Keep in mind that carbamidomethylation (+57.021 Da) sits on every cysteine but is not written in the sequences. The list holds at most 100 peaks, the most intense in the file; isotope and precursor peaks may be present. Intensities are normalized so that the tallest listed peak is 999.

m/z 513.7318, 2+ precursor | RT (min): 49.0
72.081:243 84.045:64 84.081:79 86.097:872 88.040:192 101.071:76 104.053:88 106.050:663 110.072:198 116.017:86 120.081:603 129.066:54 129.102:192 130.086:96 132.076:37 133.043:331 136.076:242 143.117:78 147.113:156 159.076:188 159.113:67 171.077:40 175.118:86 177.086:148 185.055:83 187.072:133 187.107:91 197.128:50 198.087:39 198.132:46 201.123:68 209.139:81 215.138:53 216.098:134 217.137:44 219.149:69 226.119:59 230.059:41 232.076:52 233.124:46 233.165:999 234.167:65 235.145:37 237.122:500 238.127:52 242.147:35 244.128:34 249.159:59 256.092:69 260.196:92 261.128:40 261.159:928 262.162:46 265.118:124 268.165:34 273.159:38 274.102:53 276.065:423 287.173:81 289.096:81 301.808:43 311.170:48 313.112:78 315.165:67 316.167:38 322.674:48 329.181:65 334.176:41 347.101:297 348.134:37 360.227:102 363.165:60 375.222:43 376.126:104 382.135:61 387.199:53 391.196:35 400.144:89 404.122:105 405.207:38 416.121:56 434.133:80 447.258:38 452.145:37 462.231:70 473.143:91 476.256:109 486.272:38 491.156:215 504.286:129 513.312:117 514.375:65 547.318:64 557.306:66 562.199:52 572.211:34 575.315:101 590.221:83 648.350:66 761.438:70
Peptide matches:
#1 LFVSGACDAS | 99%
Chemical formula: C43H67N11O16S | Theoretical neutral mass: 1025.4488 Da | Intensity explained: 62% | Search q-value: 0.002 | Termini: one end was not made by the enzyme
Annotated peaks: 72.081: Imm-V, 86.097: Imm-L/I, 88.040: y1-H2O, 101.071: int. GA-CO, 106.050: y1, 120.081: Imm-F, 129.066: int. GA, 133.043: Imm-C(cam), 159.076: y2-H2O, 159.113: int. VS-CO, 177.086: y2, 187.072: int. DA, 187.107: int. VS, 198.087: int. SGA-H2O, 216.098: int. SGA, 226.119: int. VSG-H2O, 232.076: int. AC, 233.165: a2, 234.167: a2 M+1, 244.128: int. VSG, 261.159: b2, 262.162: b2 M+1, 274.102: y3-H2O, 276.065: int. CD, 289.096: int. GAC, 315.165: int. VSGA, 316.167: int. FVS-H2O, 334.176: int. FVS, 347.101: int. ACD, 360.227: b3, 376.126: int. SGAC, 391.196: int. FVSG, 404.122: int. GACD, 434.133: y4-H2O, 447.258: b4, 452.145: y4, 486.272: b5-H2O, 504.286: b5, 547.318: a6, 557.306: b6-H2O, 562.199: y6-H2O, 575.315: b6

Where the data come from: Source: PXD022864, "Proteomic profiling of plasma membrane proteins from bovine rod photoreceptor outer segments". Species in the dataset: Bos taurus and Mus musculus. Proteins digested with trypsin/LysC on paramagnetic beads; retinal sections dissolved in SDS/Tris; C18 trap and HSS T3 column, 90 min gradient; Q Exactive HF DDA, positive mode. Experimental condition: material: retina serial section; section number: 2. Digested with trypsin. Precursors were fragmented using HCD; instrument: Q Exactive HF.